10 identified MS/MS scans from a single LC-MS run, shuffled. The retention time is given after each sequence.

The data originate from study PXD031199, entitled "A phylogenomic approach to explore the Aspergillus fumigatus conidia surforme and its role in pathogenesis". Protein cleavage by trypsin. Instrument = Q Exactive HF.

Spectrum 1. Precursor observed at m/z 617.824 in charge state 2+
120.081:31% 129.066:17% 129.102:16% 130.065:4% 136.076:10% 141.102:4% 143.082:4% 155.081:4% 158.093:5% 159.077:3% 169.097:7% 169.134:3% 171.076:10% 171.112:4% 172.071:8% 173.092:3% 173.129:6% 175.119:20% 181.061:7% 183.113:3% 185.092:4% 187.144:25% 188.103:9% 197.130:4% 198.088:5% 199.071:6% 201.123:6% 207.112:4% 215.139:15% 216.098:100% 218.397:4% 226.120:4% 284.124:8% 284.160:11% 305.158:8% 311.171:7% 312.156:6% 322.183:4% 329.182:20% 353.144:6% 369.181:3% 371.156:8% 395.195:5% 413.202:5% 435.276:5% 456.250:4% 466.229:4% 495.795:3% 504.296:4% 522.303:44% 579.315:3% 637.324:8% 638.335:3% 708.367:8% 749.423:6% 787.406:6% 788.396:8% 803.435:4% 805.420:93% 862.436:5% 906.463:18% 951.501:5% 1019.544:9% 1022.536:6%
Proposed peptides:
* TNLTPADSIFR	99%
Peak annotations:
120.081:31% [Imm-F] 129.066:17% [?] 129.102:16% [?] 130.065:4% [?] 136.076:10% [?] 141.102:4% [int. PA-CO] 143.082:4% [?] 155.081:4% [?] 158.093:5% [y1-NH3] 159.077:3% [?] 169.097:7% [int. PA] 169.134:3% [?] 171.076:10% [?] 171.112:4% [?] 172.071:8% [?] 173.092:3% [?] 173.129:6% [int. SI-CO] 175.119:20% [y1] 181.061:7% [?] 183.113:3% [int. SI-H2O] 185.092:4% [?] 187.144:25% [int. LT-CO] 188.103:9% [a2] 197.130:4% [int. LT-H2O] 198.088:5% [b2-H2O] 199.071:6% [b2-NH3] 201.123:6% [int. SI] 207.112:4% [?] 215.139:15% [int. LT] 216.098:100% [b2] 218.397:4% [?] 226.120:4% [?] 284.124:8% [int. PAD] 284.160:11% [?] 305.158:8% [y2-NH3] 311.171:7% [b3-H2O] 312.156:6% [b3-NH3] 322.183:4% [?] 329.182:20% [b3] 353.144:6% [?] 369.181:3% [?] 371.156:8% [int. PADS] 395.195:5% [?] 413.202:5% [b4-NH3] 435.276:5% [y3] 456.250:4% [?] 466.229:4% [?] 495.795:3% [?] 504.296:4% [y4-H2O] 522.303:44% [y4] 579.315:3% [?] 637.324:8% [y5] 638.335:3% [?] 708.367:8% [y6] 749.423:6% [?] 787.406:6% [y7-H2O] 788.396:8% [y7-NH3] 803.435:4% [?] 805.420:93% [y7] 862.436:5% [?] 906.463:18% [y8] 951.501:5% [?] 1019.544:9% [y9] 1022.536:6% [?]
RT (min): 48.9

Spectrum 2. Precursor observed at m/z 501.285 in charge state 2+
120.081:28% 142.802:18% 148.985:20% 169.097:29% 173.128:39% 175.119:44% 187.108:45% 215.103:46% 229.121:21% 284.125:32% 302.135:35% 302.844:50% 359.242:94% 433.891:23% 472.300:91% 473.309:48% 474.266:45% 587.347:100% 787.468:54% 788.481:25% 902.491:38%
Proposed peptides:
* VDSIIDLAR	99%
Peak annotations:
120.081:28% [?] 142.802:18% [?] 148.985:20% [?] 169.097:29% [?] 173.128:39% [?] 175.119:44% [y1] 187.108:45% [a2] 215.103:46% [b2] 229.121:21% [y4-NH3++] 284.125:32% [b3-H2O] 302.135:35% [b3] 302.844:50% [?] 359.242:94% [y3] 433.891:23% [?] 472.300:91% [?] 473.309:48% [?] 474.266:45% [y4] 587.347:100% [y5] 787.468:54% [y7] 788.481:25% [?] 902.491:38% [y8]
RT (min): 49.3

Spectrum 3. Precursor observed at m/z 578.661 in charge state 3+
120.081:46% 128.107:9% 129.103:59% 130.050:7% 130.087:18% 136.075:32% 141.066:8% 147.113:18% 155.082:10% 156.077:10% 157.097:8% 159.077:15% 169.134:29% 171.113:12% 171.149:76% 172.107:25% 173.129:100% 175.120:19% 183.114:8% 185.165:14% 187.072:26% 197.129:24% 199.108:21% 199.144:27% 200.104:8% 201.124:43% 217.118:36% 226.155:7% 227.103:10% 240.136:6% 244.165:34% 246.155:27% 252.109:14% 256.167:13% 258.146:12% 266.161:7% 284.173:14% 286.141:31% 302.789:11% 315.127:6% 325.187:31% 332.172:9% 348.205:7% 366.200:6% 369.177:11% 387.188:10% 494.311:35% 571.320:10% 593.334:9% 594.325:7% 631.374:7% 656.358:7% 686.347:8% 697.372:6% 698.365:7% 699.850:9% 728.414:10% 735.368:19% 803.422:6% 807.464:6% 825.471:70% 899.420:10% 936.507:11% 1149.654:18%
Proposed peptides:
* VVGEVTPVQPPHPLHK	99%
Peak annotations:
120.081:46% [?] 128.107:9% [?] 129.103:59% [y1-H2O] 130.050:7% [?] 130.087:18% [y1-NH3] 136.075:32% [?] 141.066:8% [?] 147.113:18% [y1] 155.082:10% [?] 156.077:10% [?] 157.097:8% [?] 159.077:15% [?] 169.134:29% [?] 171.113:12% [?] 171.149:76% [a2] 172.107:25% [?] 173.129:100% [?] 175.120:19% [?] 183.114:8% [?] 185.165:14% [?] 187.072:26% [?] 197.129:24% [?] 199.108:21% [?] 199.144:27% [b2] 200.104:8% [?] 201.124:43% [?] 217.118:36% [?] 226.155:7% [?] 227.103:10% [?] 240.136:6% [?] 244.165:34% [?] 246.155:27% [?] 252.109:14% [?] 256.167:13% [b3] 258.146:12% [?] 266.161:7% [y2-H2O] 284.173:14% [y2] 286.141:31% [int. VGE] 302.789:11% [?] 315.127:6% [?] 325.187:31% [int. PVQ] 332.172:9% [int. PPH] 348.205:7% [int. HPL] 366.200:6% [?] 369.177:11% [?] 387.188:10% [int. GEVT] 494.311:35% [y4] 571.320:10% [?] 593.334:9% [?] 594.325:7% [?] 631.374:7% [y5] 656.358:7% [int. PVQPPH] 686.347:8% [?] 697.372:6% [?] 698.365:7% [?] 699.850:9% [?] 728.414:10% [y6] 735.368:19% [?] 803.422:6% [?] 807.464:6% [?] 825.471:70% [y7] 899.420:10% [?] 936.507:11% [y8-NH3] 1149.654:18% [y10]
RT (min): 41.0

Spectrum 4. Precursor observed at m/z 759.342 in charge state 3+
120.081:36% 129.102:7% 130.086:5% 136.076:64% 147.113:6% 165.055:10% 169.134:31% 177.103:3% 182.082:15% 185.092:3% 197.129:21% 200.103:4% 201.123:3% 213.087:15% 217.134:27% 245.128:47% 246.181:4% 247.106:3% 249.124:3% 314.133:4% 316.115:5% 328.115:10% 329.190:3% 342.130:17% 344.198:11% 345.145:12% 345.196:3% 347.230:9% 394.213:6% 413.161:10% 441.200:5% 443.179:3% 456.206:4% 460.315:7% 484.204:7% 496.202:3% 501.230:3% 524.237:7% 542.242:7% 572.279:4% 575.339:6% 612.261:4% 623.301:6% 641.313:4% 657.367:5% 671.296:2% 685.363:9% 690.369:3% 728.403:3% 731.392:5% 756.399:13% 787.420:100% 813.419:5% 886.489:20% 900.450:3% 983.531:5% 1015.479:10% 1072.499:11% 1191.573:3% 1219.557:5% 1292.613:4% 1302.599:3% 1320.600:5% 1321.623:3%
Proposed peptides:
* TARENLAGSDGFTPDEAAQYY	99%
Peak annotations:
120.081:36% [Imm-F] 129.102:7% [?] 130.086:5% [?] 136.076:64% [Imm-Y] 147.113:6% [?] 165.055:10% [?] 169.134:31% [?] 177.103:3% [?] 182.082:15% [y1] 185.092:3% [?] 197.129:21% [?] 200.103:4% [?] 201.123:3% [?] 213.087:15% [?] 217.134:27% [?] 245.128:47% [?] 246.181:4% [?] 247.106:3% [?] 249.124:3% [?] 314.133:4% [int. TPD] 316.115:5% [int. DEA] 328.115:10% [?] 329.190:3% [b3] 342.130:17% [int. PDE] 344.198:11% [?] 345.145:12% [y2] 345.196:3% [?] 347.230:9% [?] 394.213:6% [?] 413.161:10% [?] 441.200:5% [?] 443.179:3% [int. TPDE] 456.206:4% [?] 460.315:7% [?] 484.204:7% [int. PDEAA] 496.202:3% [?] 501.230:3% [?] 524.237:7% [?] 542.242:7% [?] 572.279:4% [b5] 575.339:6% [?] 612.261:4% [int. PDEAAQ] 623.301:6% [?] 641.313:4% [?] 657.367:5% [a6] 671.296:2% [?] 685.363:9% [b6] 690.369:3% [?] 728.403:3% [a7] 731.392:5% [?] 756.399:13% [b7] 787.420:100% [?] 813.419:5% [b8] 886.489:20% [?] 900.450:3% [b9] 983.531:5% [?] 1015.479:10% [b10] 1072.499:11% [b11] 1191.573:3% [a12] 1219.557:5% [b12] 1292.613:4% [a13] 1302.599:3% [b13-H2O] 1320.600:5% [b13] 1321.623:3% [?]
RT (min): 49.3

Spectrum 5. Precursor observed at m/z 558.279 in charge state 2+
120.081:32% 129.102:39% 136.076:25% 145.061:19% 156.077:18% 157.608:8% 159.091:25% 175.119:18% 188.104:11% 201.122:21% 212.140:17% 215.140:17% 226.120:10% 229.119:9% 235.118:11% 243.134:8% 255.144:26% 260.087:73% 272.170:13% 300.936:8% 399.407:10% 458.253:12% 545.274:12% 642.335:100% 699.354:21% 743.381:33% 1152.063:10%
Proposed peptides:
* SGDITPSWPR	99%
Peak annotations:
120.081:32% [?] 129.102:39% [?] 136.076:25% [?] 145.061:19% [b2] 156.077:18% [?] 157.608:8% [?] 159.091:25% [Imm-W] 175.119:18% [y1] 188.104:11% [?] 201.122:21% [int. DI-CO] 212.140:17% [?] 215.140:17% [int. IT] 226.120:10% [?] 229.119:9% [int. DI] 235.118:11% [?] 243.134:8% [?] 255.144:26% [y2-NH3] 260.087:73% [b3] 272.170:13% [y2] 300.936:8% [?] 399.407:10% [?] 458.253:12% [y3] 545.274:12% [y4] 642.335:100% [y5] 699.354:21% [?] 743.381:33% [y6] 1152.063:10% [?]
RT (min): 43.2

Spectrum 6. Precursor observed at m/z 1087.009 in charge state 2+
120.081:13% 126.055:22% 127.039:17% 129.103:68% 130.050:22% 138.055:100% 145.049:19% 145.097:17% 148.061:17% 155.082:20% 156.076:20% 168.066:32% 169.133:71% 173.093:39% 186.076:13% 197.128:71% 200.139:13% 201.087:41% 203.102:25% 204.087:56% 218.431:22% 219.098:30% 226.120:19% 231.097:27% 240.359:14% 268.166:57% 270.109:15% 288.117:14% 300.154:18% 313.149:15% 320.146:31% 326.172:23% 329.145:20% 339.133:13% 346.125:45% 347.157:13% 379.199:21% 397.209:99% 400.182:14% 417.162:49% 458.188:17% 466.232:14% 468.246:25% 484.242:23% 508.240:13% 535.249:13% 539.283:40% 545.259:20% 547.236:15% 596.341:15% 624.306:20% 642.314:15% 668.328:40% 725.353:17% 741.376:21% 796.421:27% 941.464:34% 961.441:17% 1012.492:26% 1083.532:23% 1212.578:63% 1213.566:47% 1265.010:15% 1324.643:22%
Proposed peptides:
* TEDAKPVEAAAEPVAESSATAE	99%
Peak annotations:
120.081:13% [?] 126.055:22% [?] 127.039:17% [?] 129.103:68% [?] 130.050:22% [y1-H2O] 138.055:100% [?] 145.049:19% [?] 145.097:17% [?] 148.061:17% [y1] 155.082:20% [?] 156.076:20% [?] 168.066:32% [?] 169.133:71% [?] 173.093:39% [?] 186.076:13% [?] 197.128:71% [?] 200.139:13% [?] 201.087:41% [y2-H2O] 203.102:25% [a2] 204.087:56% [?] 218.431:22% [?] 219.098:30% [y2] 226.120:19% [?] 231.097:27% [b2] 240.359:14% [?] 268.166:57% [int. PVA] 270.109:15% [?] 288.117:14% [?] 300.154:18% [int. VEA] 313.149:15% [?] 320.146:31% [y3] 326.172:23% [int. PVE] 329.145:20% [?] 339.133:13% [?] 346.125:45% [b3] 347.157:13% [int. SSAT] 379.199:21% [?] 397.209:99% [int. PVEA] 400.182:14% [?] 417.162:49% [b4] 458.188:17% [?] 466.232:14% [?] 468.246:25% [int. PVEAA] 484.242:23% [int. PVAES] 508.240:13% [?] 535.249:13% [?] 539.283:40% [int. PVEAAA] 545.259:20% [b5] 547.236:15% [y6-H2O] 596.341:15% [?] 624.306:20% [b6-H2O] 642.314:15% [b6] 668.328:40% [?] 725.353:17% [?] 741.376:21% [b7] 796.421:27% [?] 941.464:34% [b9] 961.441:17% [y10] 1012.492:26% [b10] 1083.532:23% [b11] 1212.578:63% [b12] 1213.566:47% [?] 1265.010:15% [?] 1324.643:22% [?]
RT (min): 36.7

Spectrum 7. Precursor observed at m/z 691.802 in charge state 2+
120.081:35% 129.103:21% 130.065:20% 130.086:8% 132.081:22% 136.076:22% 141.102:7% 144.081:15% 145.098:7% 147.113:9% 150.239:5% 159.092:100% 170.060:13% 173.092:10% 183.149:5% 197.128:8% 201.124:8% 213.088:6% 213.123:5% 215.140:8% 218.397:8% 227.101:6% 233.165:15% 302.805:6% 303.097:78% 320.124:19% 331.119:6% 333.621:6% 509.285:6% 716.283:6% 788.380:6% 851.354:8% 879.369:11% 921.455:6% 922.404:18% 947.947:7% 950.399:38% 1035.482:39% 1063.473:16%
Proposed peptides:
* DNTDRNYAIWD	98%
Peak annotations:
120.081:35% [?] 129.103:21% [?] 130.065:20% [?] 130.086:8% [?] 132.081:22% [?] 136.076:22% [Imm-Y] 141.102:7% [?] 144.081:15% [?] 145.098:7% [?] 147.113:9% [?] 150.239:5% [?] 159.092:100% [Imm-W] 170.060:13% [?] 173.092:10% [?] 183.149:5% [?] 197.128:8% [?] 201.124:8% [?] 213.088:6% [?] 213.123:5% [?] 215.140:8% [?] 218.397:8% [?] 227.101:6% [?] 233.165:15% [?] 302.805:6% [?] 303.097:78% [?] 320.124:19% [y2] 331.119:6% [b3] 333.621:6% [?] 509.285:6% [?] 716.283:6% [b6] 788.380:6% [?] 851.354:8% [?] 879.369:11% [b7] 921.455:6% [?] 922.404:18% [a8] 947.947:7% [?] 950.399:38% [b8] 1035.482:39% [a9] 1063.473:16% [b9]
RT (min): 48.0

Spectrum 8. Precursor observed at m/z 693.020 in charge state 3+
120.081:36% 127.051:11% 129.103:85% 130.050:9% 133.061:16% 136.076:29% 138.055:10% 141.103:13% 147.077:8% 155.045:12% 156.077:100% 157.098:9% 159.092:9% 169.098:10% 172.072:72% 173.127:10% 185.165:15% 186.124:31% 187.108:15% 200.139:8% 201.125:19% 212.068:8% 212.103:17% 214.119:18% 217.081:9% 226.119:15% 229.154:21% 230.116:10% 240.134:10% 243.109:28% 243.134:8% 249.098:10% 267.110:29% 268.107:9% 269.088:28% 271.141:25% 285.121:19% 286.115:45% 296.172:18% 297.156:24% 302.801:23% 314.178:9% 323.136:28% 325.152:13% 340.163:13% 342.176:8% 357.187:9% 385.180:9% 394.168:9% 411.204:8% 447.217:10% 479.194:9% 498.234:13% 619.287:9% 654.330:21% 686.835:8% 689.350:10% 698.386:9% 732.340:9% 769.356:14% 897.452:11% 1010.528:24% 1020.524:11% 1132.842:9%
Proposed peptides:
* GNNVANGVANGVLKDGVNVEH	99%
Peak annotations:
120.081:36% [?] 127.051:11% [?] 129.103:85% [?] 130.050:9% [?] 133.061:16% [?] 136.076:29% [?] 138.055:10% [?] 141.103:13% [?] 147.077:8% [?] 155.045:12% [b2-NH3] 156.077:100% [y1] 157.098:9% [?] 159.092:9% [?] 169.098:10% [?] 172.072:72% [b2] 173.127:10% [?] 185.165:15% [?] 186.124:31% [?] 187.108:15% [?] 200.139:8% [?] 201.125:19% [?] 212.068:8% [?] 212.103:17% [?] 214.119:18% [?] 217.081:9% [?] 226.119:15% [?] 229.154:21% [?] 230.116:10% [?] 240.134:10% [?] 243.109:28% [int. ANG] 243.134:8% [?] 249.098:10% [?] 267.110:29% [y2-H2O] 268.107:9% [b3-H2O] 269.088:28% [b3-NH3] 271.141:25% [int. NGV] 285.121:19% [y2] 286.115:45% [b3] 296.172:18% [?] 297.156:24% [?] 302.801:23% [?] 314.178:9% [?] 323.136:28% [?] 325.152:13% [?] 340.163:13% [?] 342.176:8% [int. VANG] 357.187:9% [a4] 385.180:9% [b4] 394.168:9% [?] 411.204:8% [?] 447.217:10% [?] 479.194:9% [?] 498.234:13% [y4] 619.287:9% [?] 654.330:21% [y6] 686.835:8% [?] 689.350:10% [?] 698.386:9% [?] 732.340:9% [?] 769.356:14% [y7] 897.452:11% [y8] 1010.528:24% [y9] 1020.524:11% [?] 1132.842:9% [?]
RT (min): 44.6

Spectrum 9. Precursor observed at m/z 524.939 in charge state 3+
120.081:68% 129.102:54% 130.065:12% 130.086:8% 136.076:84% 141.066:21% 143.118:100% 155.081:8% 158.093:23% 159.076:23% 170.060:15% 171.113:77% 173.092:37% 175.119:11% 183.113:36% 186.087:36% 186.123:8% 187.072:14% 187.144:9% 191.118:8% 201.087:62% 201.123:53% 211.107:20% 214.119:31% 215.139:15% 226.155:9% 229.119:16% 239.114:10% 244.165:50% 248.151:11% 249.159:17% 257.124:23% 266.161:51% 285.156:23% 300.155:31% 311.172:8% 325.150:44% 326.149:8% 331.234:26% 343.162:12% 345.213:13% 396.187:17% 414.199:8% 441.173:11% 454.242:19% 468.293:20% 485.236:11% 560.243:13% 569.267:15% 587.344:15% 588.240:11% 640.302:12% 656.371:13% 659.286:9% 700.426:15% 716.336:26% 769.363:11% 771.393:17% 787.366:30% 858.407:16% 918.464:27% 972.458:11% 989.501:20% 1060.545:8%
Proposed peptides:
* VAEVNAAFDSTHKAL	99%
Peak annotations:
120.081:68% [Imm-F] 129.102:54% [?] 130.065:12% [?] 130.086:8% [?] 136.076:84% [?] 141.066:21% [?] 143.118:100% [a2] 155.081:8% [?] 158.093:23% [?] 159.076:23% [?] 170.060:15% [?] 171.113:77% [b2] 173.092:37% [?] 175.119:11% [?] 183.113:36% [?] 186.087:36% [?] 186.123:8% [?] 187.072:14% [?] 187.144:9% [?] 191.118:8% [?] 201.087:62% [?] 201.123:53% [?] 211.107:20% [?] 214.119:31% [?] 215.139:15% [?] 226.155:9% [?] 229.119:16% [?] 239.114:10% [?] 244.165:50% [?] 248.151:11% [?] 249.159:17% [?] 257.124:23% [int. NAA] 266.161:51% [?] 285.156:23% [int. VNA] 300.155:31% [b3] 311.172:8% [?] 325.150:44% [int. EVN-H2O] 326.149:8% [?] 331.234:26% [y3] 343.162:12% [int. EVN] 345.213:13% [?] 396.187:17% [?] 414.199:8% [int. AEVN] 441.173:11% [int. DSTH] 454.242:19% [int. STHK] 468.293:20% [y4] 485.236:11% [?] 560.243:13% [?] 569.267:15% [?] 587.344:15% [?] 588.240:11% [?] 640.302:12% [?] 656.371:13% [y6] 659.286:9% [?] 700.426:15% [?] 716.336:26% [?] 769.363:11% [?] 771.393:17% [y7] 787.366:30% [?] 858.407:16% [?] 918.464:27% [y8] 972.458:11% [?] 989.501:20% [y9] 1060.545:8% [y10]
RT (min): 42.9

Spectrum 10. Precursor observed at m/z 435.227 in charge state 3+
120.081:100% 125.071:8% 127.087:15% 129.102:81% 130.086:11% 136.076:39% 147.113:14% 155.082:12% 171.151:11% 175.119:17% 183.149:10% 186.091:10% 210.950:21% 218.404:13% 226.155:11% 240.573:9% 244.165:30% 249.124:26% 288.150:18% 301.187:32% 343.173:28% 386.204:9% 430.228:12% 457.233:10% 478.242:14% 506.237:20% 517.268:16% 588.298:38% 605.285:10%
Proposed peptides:
* GERYPLASEGPK	99%
Peak annotations:
120.081:100% [?] 125.071:8% [?] 127.087:15% [?] 129.102:81% [y1-H2O] 130.086:11% [y1-NH3] 136.076:39% [Imm-Y] 147.113:14% [y1] 155.082:12% [?] 171.151:11% [?] 175.119:17% [?] 183.149:10% [?] 186.091:10% [?] 210.950:21% [?] 218.404:13% [?] 226.155:11% [y2-H2O] 240.573:9% [?] 244.165:30% [y2] 249.124:26% [?] 288.150:18% [?] 301.187:32% [y3] 343.173:28% [b3] 386.204:9% [?] 430.228:12% [y4] 457.233:10% [?] 478.242:14% [a4] 506.237:20% [b4] 517.268:16% [y5] 588.298:38% [y6] 605.285:10% [?]
RT (min): 30.4